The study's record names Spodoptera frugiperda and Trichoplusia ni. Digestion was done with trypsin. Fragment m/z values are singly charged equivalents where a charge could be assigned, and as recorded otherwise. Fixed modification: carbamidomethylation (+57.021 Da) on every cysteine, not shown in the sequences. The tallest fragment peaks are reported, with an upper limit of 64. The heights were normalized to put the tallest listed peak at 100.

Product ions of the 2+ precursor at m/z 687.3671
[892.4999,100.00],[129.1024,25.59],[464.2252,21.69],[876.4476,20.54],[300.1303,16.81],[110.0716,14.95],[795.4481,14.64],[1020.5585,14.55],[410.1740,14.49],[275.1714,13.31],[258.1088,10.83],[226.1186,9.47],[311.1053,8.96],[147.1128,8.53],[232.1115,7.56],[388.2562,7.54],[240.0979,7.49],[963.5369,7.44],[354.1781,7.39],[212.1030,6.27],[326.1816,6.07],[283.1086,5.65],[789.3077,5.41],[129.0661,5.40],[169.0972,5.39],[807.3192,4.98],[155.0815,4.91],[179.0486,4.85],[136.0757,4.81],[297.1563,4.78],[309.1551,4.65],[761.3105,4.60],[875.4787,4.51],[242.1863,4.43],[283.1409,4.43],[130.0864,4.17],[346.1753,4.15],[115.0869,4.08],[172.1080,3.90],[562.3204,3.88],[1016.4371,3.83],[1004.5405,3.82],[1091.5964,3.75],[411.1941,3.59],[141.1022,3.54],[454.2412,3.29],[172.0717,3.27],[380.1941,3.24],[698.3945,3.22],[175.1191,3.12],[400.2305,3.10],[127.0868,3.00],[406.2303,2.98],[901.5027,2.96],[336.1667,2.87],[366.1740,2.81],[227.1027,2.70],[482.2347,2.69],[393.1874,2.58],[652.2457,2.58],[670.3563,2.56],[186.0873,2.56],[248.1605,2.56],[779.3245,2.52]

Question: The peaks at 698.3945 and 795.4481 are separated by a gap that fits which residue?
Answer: gap=97.0536; residue=proline (P); residue mass=97.0528

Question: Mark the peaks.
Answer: 175.1191 = y(1); 400.2305 = y(4); 698.3945 = y(7); 795.4481 = y(8); 892.4999 = y(9); 963.5369 = y(10); 1020.5585 = y(11); 1091.5964 = y(12); 129.0661 = b(2); 186.0873 = b(3); 283.1409 = b(4); 354.1781 = b(5); 411.1941 = b(6); 482.2347 = b(7); 326.1816 = y(3)-17; 875.4787 = y(9)-17; 336.1667 = b(5)-18; 393.1874 = b(6)-18; 464.2252 = b(7)-18; 454.2412 = a(7); 127.0868 = int GP-28; 141.1022 = int PA-28; 155.0815 = int GP; 169.0972 = int PA; 226.1186 = int AGP; 297.1563 = int AGPA

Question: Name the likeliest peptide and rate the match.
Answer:
  GAGPAGAPPGLQGPAR [99%]

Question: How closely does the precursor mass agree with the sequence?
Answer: Using the theoretical m/z of 687.3678, one obtains an error of -1.1 ppm.

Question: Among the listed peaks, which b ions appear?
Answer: b2, b3, b4, b5, b6 and b7.

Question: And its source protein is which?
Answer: Sm protein B (LOC118273054, A0A2H1VQ91, Spodoptera frugiperda), residues 113 to 128.